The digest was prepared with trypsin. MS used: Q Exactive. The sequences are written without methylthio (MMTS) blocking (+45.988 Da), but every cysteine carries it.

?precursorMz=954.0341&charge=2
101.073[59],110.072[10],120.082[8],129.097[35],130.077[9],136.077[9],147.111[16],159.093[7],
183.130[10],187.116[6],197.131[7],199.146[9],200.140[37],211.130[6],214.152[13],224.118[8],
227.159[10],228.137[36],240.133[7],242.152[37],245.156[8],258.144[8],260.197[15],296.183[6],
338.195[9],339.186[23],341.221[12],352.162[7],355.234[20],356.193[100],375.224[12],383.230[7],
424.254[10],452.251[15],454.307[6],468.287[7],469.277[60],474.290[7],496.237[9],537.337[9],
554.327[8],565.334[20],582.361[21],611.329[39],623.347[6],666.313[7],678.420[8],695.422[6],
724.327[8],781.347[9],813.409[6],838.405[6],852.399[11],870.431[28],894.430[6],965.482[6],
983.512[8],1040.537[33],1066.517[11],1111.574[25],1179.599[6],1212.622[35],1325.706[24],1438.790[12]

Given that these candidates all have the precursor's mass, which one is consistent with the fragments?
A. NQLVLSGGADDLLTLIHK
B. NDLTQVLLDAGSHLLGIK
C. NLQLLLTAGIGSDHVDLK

C; NLQLLLTAGIGSDHVDLK.

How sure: very high
Labelled peaks:
| m/z | ion |
|---|---|
| 110.07 | immonium H |
| 147.11 | y1+ |
| 200.14 | a2+ |
| 228.14 | b2+ |
| 240.13 | internal-IGS-H2O |
| 242.15 | internal-LQ |
| 258.14 | internal-IGS |
| 260.20 | y2+ |
| 352.16 | internal-DHV |
| 355.23 | internal-LQL |
| 356.19 | b3+ |
| 375.22 | y3+ |
| 452.25 | b4-NH3+ |
| 469.28 | b4+ |
| 474.29 | y4+ |
| 565.33 | b5-NH3+ |
| 582.36 | b5+ |
| 678.42 | b6-NH3+ |
| 813.41 | y7+ |
| 870.43 | y8+ |
| 983.51 | y9+ |
| 1040.54 | y10+ |
| 1111.57 | y11+ |
| 1212.62 | y12+ |
| 1325.71 | y13+ |
| 1438.79 | y14+ |